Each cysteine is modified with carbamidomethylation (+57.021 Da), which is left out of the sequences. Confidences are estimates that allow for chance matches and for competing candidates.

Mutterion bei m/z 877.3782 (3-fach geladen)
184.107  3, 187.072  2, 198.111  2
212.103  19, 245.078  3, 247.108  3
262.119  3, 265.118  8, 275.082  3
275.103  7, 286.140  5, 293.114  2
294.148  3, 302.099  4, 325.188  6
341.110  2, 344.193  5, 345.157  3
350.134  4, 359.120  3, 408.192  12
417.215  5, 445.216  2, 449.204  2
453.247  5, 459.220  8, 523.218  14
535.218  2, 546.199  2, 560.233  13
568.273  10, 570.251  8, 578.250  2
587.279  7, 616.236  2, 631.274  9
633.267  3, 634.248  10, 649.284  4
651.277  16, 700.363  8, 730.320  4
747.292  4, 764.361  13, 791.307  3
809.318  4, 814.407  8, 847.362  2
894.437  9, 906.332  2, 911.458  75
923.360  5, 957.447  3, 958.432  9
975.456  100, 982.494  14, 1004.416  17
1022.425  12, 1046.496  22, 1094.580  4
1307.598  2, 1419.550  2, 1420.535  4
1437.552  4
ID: EYGLDACNVGDEGGFAPNIQDNM(+15.99)K
Match probability: 99%
Not ruled out: none in contention
Modified residues: oxidation on M23
Precursor mass error: +2.5 ppm
Observed mass: 2629.113 Da
Residues whose order the peaks leave open: E1-Y2, L4-D5, G10-E12, P17-N18, M23-K24
Identified fragments:
m/z 975.456: y8
m/z 911.458: y8-CH4SO
m/z 1046.496: y9
m/z 212.103: internal-PN
m/z 1004.416: b9-H2O
m/z 651.277: y5
m/z 523.218: y4
m/z 982.494: y9-CH4SO
m/z 560.233: b5-H2O
m/z 764.361: y6
m/z 1022.425: b9
m/z 408.192: y3
m/z 568.273: internal-PNIQD
m/z 634.248: y5-NH3
m/z 631.274: b6-H2O
m/z 958.432: y8-NH3
m/z 814.407: y7-CH4SO
m/z 700.363: y6-CH4SO
m/z 459.220: y4-CH4SO
m/z 265.118: a2
m/z 275.103: b2-H2O
m/z 587.279: y5-CH4SO
m/z 325.188: internal-PNI
m/z 286.140: internal-GLD
m/z 344.193: y3-CH4SO
m/z 453.247: internal-PNIQ
m/z 923.360: b8
m/z 350.134: b3
m/z 1437.552: b14
m/z 302.099: internal-GDE
m/z 1420.535: b14-NH3
m/z 809.318: b7
m/z 649.284: b6
m/z 275.082: internal-CN
m/z 294.148: y2
m/z 633.267: y5-H2O
m/z 184.107: internal-PN-CO
m/z 359.120: internal-GDEG
m/z 957.447: y8-H2O
m/z 262.119: internal-GGF
m/z 791.307: b7-H2O
m/z 245.078: internal-DE
m/z 1419.550: b14-H2O
m/z 1307.598: y12
m/z 293.114: b2
m/z 449.204: internal-YGLD
m/z 187.072: internal-DA
m/z 906.332: b8-NH3
m/z 578.250: b5

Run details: The sample comes from Schistosoma mansoni. The proteins were cleaved with trypsin.